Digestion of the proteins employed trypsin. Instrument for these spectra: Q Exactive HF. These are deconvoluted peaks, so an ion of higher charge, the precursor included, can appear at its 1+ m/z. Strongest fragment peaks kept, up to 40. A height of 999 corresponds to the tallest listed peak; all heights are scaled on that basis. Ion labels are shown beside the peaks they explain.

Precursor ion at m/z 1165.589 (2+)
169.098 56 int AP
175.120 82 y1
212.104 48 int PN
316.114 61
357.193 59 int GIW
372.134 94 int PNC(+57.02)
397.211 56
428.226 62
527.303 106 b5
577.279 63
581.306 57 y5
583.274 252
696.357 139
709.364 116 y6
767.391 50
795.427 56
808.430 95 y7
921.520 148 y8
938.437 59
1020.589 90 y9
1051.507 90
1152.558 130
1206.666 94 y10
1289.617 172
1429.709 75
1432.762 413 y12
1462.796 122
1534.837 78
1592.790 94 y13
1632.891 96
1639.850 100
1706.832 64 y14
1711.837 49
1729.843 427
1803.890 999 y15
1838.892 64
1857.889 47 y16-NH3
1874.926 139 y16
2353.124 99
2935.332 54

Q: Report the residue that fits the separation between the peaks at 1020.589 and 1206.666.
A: For a gap of 186.077, the match is tryptophan (W), with residue mass 186.079.

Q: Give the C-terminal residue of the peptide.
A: Arginine [R].

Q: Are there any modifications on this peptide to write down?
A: Yes (carbamidomethylation on C8).

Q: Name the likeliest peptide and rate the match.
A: VGIWAPNC(+57.02)PEWVLVQYATAR (high)